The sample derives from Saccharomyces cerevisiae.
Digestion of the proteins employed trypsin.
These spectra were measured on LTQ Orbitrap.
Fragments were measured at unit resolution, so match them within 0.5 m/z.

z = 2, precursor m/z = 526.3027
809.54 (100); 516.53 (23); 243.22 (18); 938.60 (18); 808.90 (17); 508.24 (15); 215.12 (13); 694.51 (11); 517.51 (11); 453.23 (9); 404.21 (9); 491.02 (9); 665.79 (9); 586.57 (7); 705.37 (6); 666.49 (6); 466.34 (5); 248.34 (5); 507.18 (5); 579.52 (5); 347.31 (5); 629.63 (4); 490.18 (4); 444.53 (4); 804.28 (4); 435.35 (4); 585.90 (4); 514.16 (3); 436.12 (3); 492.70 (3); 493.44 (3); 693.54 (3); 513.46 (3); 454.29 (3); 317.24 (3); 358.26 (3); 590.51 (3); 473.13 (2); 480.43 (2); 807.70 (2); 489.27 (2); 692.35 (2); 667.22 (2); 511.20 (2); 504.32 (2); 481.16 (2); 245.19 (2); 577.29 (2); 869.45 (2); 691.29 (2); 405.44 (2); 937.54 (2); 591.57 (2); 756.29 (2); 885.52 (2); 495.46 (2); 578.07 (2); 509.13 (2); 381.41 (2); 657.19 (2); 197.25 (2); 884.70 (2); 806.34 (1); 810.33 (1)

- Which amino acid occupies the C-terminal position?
  Lysine, K.

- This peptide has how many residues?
  Peptide length = 9 residues.

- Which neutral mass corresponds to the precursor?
  Computed: 1050.591 Da. Method: (m/z − 1.00728) × 2.

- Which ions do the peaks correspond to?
  466.34 y4; 579.52 y5 +I; 694.51 y6 +D; 809.54 y7 +D; 938.60 y8 +E; 243.22 b2 +IE; 358.26 b3 +D; 473.13 b4 +D; 215.12 a2

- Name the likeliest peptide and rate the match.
  IEDDILVTK(+6) (near certain)

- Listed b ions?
  b2, b3 and b4.

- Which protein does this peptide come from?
  Uncharacterized peptidase YFR006W (YFR006W, P43590), residues 492 to 500.

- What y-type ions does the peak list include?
  y4, y5, y6, y7 and y8.